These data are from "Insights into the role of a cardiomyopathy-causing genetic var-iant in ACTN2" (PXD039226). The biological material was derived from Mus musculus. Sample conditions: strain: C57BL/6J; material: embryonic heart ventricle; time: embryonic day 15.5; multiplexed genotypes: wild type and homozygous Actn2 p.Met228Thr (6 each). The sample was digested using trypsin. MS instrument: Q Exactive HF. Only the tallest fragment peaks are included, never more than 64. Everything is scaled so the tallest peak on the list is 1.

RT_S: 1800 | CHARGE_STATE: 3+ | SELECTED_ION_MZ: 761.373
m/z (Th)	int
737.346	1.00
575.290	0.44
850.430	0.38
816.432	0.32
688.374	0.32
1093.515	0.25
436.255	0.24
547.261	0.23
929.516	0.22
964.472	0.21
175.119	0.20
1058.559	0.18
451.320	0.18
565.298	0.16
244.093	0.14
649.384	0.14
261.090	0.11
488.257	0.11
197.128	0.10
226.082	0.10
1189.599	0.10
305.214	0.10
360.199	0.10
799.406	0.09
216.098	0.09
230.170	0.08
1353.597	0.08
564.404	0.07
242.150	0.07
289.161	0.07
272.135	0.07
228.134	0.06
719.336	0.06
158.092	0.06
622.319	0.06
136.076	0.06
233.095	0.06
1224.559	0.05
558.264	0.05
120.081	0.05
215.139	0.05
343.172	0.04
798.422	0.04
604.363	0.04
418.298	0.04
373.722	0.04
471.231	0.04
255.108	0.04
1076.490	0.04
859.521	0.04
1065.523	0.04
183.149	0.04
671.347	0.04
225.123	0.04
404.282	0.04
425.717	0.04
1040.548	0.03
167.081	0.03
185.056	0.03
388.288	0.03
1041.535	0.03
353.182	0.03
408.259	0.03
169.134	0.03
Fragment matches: 175.119 is y1, 289.161 is y2, 360.199 is y3, 488.257 is y4, 575.290 is y5, 688.374 is y6, 816.432 is y7, 929.516 is y8, 1058.559 is y9, 1189.599 is y10, 436.255 is b1, 565.298 is b2, 622.319 is b3, 737.346 is b4, 850.430 is b5, 964.472 is b6, 1093.515 is b7, 1224.559 is b8, 1353.597 is b9, 158.092 is y1-NH3, 272.135 is y2-NH3, 343.172 is y3-NH3, 471.231 is y4-NH3, 558.264 is y5-NH3, 671.347 is y6-NH3, 798.422 is y7-H2O, 799.406 is y7-NH3, 1040.548 is y9-H2O, 1041.535 is y9-NH3, 719.336 is b4-H2O, 1076.490 is b7-NH3, 408.259 is a1, 1065.523 is a7, 216.098 is internal SQ, 226.082 is internal NE-H2O, 228.134 is internal LN, 233.095 is internal EM-CO, 242.150 is internal IQ, 244.093 is internal NE, 261.090 is internal EM, 305.214 is whole tag
Ranked matches:
  (tmtpro)-MEGDLNEMEIQLSQANR (confident)
PTMs: a TMTpro tag on the N-terminus
Theoretical neutral mass: 2281.1003 Da
Bonds covered: 16 of 16
Neutral mass: 2281.097 Da
Stretches of unproven order: none